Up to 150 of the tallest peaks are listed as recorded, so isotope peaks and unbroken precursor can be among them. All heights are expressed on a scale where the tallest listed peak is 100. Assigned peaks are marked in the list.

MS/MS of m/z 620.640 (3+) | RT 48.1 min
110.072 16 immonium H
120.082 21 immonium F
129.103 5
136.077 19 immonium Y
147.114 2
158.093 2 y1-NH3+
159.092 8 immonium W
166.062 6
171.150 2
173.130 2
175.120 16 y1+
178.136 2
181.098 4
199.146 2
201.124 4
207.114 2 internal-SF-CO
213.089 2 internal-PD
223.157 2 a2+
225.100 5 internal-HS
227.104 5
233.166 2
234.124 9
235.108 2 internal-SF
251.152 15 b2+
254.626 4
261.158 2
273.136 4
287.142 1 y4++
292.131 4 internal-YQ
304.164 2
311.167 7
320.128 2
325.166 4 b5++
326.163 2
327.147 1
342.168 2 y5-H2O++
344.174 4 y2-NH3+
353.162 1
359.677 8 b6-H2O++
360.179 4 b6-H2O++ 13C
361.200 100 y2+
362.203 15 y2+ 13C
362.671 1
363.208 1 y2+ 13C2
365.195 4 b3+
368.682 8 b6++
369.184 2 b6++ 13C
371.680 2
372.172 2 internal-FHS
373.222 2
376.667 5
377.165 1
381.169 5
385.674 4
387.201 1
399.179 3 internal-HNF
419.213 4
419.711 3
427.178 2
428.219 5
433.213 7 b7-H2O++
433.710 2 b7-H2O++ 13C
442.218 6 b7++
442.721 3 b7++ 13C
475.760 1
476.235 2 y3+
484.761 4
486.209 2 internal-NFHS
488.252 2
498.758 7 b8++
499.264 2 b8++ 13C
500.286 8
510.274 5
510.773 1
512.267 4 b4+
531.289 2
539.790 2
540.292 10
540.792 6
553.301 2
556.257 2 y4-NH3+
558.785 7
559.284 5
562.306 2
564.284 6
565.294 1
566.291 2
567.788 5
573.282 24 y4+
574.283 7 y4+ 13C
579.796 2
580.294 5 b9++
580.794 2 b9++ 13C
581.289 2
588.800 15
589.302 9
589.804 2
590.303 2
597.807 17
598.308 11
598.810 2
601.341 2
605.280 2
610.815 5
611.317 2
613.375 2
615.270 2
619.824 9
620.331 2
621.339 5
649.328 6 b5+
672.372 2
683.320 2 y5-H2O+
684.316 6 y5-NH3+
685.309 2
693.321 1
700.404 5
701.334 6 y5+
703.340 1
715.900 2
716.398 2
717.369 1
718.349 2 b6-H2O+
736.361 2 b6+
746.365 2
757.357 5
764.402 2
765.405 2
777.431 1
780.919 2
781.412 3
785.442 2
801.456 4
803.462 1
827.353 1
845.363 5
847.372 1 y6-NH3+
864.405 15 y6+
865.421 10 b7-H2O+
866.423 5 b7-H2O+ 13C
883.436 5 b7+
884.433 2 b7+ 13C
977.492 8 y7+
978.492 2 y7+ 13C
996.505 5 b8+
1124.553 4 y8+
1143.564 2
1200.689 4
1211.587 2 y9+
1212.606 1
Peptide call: LHNFHSFLYQPDWR (99%)
Modifications: none
Chemical formula: C89H118N24O21
Monoisotopic mass: 1858.8903 Da
Backbone bonds with an ion: 12 of 13
Organism: Homo sapiens
Observed mass: 1858.898 Da
Residues whose order the peaks leave open: L1-H2

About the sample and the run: In terms of species, the sample is from Homo sapiens. Dissociation method: HCD.